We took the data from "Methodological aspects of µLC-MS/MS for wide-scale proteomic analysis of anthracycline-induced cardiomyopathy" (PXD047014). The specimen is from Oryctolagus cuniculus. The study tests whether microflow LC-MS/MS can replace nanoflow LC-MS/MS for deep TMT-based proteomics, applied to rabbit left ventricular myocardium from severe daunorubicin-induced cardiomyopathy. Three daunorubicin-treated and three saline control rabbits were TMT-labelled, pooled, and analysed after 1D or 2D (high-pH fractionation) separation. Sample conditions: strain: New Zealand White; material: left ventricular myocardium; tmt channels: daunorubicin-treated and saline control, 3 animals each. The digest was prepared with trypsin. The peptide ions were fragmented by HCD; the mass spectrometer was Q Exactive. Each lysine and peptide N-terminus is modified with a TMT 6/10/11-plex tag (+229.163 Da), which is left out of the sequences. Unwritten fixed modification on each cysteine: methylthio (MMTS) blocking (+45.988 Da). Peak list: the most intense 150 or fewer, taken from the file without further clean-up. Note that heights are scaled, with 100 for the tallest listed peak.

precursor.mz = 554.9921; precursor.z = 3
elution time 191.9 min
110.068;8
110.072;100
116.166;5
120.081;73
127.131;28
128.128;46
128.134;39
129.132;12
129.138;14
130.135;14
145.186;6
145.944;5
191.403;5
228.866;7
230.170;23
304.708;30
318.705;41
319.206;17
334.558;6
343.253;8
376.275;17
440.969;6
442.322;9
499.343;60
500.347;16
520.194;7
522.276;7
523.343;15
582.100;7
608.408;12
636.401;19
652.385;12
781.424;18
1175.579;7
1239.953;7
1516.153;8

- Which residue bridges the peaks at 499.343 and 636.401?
  The step is 137.058; histidine (H) has residue mass 137.059 and matches it.

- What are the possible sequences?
  LVGHFVEEFK - 0.99

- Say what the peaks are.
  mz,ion
376.28,y1
523.34,y2
652.39,y3
781.42,y4
343.25,b1
442.32,b2
499.34,b3
636.40,b4
318.71,b4^2
608.41,a4
110.07,Imm-H
120.08,Imm-F
230.17,intact tag
127.13,reporter ion
128.13,reporter ion
128.13,reporter ion
129.13,reporter ion
129.14,reporter ion
130.14,reporter ion
319.21,b4^2 13C
500.35,b3 13C

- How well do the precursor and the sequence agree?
  A theoretical m/z of 554.9922 puts the error at -0.1 ppm.

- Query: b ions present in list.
  b1, b2, b3 and b4.